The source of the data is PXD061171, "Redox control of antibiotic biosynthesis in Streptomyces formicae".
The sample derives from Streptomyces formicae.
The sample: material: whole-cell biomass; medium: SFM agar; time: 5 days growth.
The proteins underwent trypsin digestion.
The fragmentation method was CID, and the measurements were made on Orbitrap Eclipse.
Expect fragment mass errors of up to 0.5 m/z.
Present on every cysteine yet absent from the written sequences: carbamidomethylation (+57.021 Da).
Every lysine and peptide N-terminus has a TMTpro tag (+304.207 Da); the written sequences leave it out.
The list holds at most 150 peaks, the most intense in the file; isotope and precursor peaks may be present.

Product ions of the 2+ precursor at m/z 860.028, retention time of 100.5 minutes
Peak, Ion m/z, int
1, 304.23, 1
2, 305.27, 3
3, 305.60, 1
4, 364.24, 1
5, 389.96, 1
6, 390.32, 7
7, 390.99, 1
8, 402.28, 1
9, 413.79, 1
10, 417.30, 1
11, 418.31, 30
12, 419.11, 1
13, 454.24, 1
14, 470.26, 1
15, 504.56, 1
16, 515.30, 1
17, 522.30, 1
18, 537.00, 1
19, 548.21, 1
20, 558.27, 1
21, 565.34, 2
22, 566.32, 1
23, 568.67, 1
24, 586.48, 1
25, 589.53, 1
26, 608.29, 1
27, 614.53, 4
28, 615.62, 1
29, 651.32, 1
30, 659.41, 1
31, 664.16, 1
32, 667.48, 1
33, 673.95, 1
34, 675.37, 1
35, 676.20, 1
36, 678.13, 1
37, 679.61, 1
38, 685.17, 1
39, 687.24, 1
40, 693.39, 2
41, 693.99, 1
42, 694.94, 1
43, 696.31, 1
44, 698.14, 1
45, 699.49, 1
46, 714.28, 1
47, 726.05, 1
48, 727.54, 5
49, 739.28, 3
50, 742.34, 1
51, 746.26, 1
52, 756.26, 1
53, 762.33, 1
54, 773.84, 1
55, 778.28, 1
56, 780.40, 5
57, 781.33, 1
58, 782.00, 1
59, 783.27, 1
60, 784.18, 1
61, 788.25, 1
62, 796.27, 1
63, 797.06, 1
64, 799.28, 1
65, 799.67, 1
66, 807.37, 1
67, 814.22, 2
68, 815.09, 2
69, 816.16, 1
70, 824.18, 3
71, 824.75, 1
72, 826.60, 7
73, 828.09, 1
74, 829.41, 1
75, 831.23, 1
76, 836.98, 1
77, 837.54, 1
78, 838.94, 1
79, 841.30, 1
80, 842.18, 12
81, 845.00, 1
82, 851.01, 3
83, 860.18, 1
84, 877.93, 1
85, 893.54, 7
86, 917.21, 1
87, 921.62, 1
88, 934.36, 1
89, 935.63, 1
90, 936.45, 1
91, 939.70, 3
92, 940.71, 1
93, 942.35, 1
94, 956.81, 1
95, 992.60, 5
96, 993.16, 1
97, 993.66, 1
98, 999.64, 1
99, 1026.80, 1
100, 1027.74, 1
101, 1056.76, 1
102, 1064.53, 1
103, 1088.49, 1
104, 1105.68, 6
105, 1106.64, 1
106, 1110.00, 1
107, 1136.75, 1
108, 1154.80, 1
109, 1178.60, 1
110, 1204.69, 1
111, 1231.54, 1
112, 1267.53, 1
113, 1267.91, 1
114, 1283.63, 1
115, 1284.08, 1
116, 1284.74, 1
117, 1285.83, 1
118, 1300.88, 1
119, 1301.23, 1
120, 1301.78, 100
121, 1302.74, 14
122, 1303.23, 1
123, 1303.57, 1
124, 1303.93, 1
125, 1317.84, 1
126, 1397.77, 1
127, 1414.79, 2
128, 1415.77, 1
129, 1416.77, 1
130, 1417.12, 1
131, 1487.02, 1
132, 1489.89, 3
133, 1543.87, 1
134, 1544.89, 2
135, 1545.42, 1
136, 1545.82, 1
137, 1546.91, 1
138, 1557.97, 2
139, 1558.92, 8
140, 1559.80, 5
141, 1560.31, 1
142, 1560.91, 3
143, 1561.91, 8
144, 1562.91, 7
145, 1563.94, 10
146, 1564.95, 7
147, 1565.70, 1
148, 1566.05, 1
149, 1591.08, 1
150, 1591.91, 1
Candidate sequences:
1) LPVLVLSQYVQR (confidence 0.99)
PTMs: only the fixed ones
Bond coverage: 6 of 11
Protein match: Putative two-component system response regulator (KY5_2981c, A0A291Q8G9)
Protein's organism: Streptomyces formicae
Measured neutral mass: 1718.041 Da
Residues the ladder does not order: P2-V3, S7-Q11
Interpreted peaks: 390.32 = a1+, 418.31 = b1+, 419.11 = b1+ iso1, 614.53 = b3+, 615.62 = b3+ iso1, 727.54 = b4+, 780.40 = y6+, 781.33 = y6+ iso1, 826.60 = b5+, 851.01 = precursor-H2O++, 893.54 = y7+, 939.70 = b6+, 940.71 = b6+ iso1, 992.60 = y8+, 1105.68 = y9+, 1106.64 = y9+ iso1, 1301.78 = y11+, 1302.74 = y11+ iso1, 1544.89 = b11+